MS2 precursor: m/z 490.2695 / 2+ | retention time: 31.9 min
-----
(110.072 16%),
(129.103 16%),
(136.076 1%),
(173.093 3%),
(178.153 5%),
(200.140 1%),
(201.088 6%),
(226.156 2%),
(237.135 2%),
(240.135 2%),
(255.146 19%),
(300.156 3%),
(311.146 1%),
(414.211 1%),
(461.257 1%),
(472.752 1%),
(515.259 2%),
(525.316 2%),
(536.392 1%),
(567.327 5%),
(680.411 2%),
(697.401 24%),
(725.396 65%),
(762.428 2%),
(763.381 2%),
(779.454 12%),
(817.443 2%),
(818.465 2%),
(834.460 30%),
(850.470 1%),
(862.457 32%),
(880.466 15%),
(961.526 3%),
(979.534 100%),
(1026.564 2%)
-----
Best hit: AEGRTPIHV
P(correct): 0.99
Not ruled out: none close
Mods: none
Explained intensity: 82%
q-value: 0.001
Protein's organism: Homo sapiens
Precursor neutral mass: 978.524 Da
Order taken from the database: A1-E2, G3-R4, P6-I7
Explained peaks: 110.072 [imm(H)], 173.093 [a2], 201.088 [b2], 237.135 [y2-H2O], 255.146 [y2], 414.211 [b4], 515.259 [b5], 697.401 [a7], 725.396 [b7], 762.428 [y7-NH3], 779.454 [y7], 834.460 [a8], 862.457 [b8], 979.534 [prec]

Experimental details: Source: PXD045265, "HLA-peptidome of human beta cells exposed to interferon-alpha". The sample was obtained from Homo sapiens. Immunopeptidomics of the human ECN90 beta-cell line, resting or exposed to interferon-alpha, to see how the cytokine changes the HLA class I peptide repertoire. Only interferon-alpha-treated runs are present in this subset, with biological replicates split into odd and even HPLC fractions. Conditions of this sample: strain: ECN90 beta-cell line; material: pancreatic beta cells; treatment: interferon-alpha; fraction: even HPLC fractions pool. The peptides were not produced by a protease digestion step. Instrument = Q Exactive HF.